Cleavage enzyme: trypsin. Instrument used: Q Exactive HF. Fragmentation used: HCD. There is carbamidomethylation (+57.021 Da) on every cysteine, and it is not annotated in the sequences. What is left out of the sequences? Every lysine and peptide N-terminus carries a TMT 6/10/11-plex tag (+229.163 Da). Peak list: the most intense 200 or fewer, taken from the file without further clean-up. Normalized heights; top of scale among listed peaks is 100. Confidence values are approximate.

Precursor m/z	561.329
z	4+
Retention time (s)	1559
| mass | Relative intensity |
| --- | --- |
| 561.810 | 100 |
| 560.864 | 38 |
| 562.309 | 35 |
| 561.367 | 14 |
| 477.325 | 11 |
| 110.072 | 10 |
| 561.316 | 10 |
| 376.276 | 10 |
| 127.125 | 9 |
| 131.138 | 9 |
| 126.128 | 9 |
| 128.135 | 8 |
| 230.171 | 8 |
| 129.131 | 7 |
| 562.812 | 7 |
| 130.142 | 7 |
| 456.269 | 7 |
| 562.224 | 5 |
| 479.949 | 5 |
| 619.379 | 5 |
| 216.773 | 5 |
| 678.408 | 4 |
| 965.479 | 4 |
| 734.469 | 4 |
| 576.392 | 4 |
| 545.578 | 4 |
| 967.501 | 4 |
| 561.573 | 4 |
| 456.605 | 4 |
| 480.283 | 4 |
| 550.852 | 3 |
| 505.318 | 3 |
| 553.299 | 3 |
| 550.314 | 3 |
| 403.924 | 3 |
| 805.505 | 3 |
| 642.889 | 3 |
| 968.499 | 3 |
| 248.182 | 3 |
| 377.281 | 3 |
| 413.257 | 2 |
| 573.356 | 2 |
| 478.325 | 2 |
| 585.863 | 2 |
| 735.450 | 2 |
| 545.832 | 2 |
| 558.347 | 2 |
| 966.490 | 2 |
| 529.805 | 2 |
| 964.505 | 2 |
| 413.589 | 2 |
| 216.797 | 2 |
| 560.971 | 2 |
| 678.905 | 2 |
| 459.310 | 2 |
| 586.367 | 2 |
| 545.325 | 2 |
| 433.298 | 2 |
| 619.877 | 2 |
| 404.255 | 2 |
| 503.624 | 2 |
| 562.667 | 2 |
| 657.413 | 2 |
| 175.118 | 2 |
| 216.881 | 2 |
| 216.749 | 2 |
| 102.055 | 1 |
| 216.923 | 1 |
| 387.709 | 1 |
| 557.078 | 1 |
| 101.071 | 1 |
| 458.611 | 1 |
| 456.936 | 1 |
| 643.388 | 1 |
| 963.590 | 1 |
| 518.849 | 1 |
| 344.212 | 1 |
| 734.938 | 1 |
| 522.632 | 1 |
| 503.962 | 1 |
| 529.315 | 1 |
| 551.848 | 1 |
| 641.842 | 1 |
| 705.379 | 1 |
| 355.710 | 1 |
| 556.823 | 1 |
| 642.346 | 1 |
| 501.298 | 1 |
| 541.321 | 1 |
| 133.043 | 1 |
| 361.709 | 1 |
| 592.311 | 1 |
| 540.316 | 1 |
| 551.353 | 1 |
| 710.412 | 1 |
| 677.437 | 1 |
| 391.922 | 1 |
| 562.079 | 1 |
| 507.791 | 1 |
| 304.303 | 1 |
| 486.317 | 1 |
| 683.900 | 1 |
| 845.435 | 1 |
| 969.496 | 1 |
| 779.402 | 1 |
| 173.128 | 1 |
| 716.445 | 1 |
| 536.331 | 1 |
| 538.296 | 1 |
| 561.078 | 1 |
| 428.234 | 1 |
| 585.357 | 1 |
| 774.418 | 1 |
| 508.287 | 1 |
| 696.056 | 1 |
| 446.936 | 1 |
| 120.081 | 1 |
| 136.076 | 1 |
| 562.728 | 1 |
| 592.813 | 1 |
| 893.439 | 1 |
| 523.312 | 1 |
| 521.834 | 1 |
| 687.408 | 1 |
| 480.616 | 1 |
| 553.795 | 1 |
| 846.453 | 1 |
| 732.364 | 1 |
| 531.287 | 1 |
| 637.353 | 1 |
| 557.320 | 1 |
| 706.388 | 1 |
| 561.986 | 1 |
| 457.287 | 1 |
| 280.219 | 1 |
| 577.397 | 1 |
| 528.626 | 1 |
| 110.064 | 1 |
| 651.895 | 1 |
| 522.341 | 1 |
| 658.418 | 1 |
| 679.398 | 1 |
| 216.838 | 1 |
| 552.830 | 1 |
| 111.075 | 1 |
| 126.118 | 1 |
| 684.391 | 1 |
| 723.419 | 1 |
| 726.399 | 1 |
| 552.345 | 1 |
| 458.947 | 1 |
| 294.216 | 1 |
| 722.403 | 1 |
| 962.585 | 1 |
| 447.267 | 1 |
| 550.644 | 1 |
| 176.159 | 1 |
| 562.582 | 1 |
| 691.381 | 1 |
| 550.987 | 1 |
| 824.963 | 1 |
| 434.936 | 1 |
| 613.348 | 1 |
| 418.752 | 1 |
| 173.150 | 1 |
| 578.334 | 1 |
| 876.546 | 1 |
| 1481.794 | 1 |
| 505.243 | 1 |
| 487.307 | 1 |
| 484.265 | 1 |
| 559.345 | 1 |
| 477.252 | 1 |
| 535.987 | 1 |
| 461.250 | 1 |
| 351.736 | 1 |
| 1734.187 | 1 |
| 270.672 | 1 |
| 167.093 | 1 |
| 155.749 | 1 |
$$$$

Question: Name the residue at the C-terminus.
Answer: K, that is, lysine.

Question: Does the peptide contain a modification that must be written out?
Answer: Yes. To be listed: oxidation on M13.

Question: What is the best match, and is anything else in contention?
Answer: KAALEAQNALHNM[+15.9949]K - almost certain

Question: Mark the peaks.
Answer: y1 +K at 376.276 | y2 +M[+15.9949] at 523.312 | y3 +N at 637.353 | y4 +H at 774.418 | y4++ at 387.709 | b1++ +K at 294.216 | b5++ at 486.317 | b6++ +A at 521.834 | b7++ +Q at 585.863 | b8++ +N at 642.889 | b9++ +A at 678.408 | b10++ +L at 734.938 | b11+++ +H at 535.987 | y2-CH4SO at 459.310 | y3-CH4SO at 573.356 | y4-CH4SO at 710.412 | y4-CH4SO++ at 355.710 | y8-NH3++ at 592.311 | precursor-CH4SO++++ at 545.325 | precursor-H2O++++ at 556.823 | precursor-NH3++++ at 557.078 | Q immonium at 101.071 | E immonium at 102.055 | H immonium at 110.072 | intact tag at 230.171 | reporter ion at 126.118 | reporter ion at 126.128 | reporter ion at 127.125 | reporter ion at 128.135 | reporter ion at 129.131 | reporter ion at 130.142 | reporter ion at 131.138 | H immonium 13C at 111.075 | y1 13C at 377.281 | b6++ 13C at 522.341 | precursor-CH4SO++++ 13C at 545.578 | precursor-CH4SO++++ 13C2 at 545.832 | b7++ 13C at 586.367 | y8-NH3++ 13C at 592.813 | b8++ 13C at 643.388 | b9++ 13C at 678.905

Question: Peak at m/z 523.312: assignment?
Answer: m/z 523.312 represents y2, namely the last 2 residues (MK), charge 1+.

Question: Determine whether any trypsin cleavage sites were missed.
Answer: The enzyme failed to cut after K1, giving a count of 1.

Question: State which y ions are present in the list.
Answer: y1, y2, y3 and y4.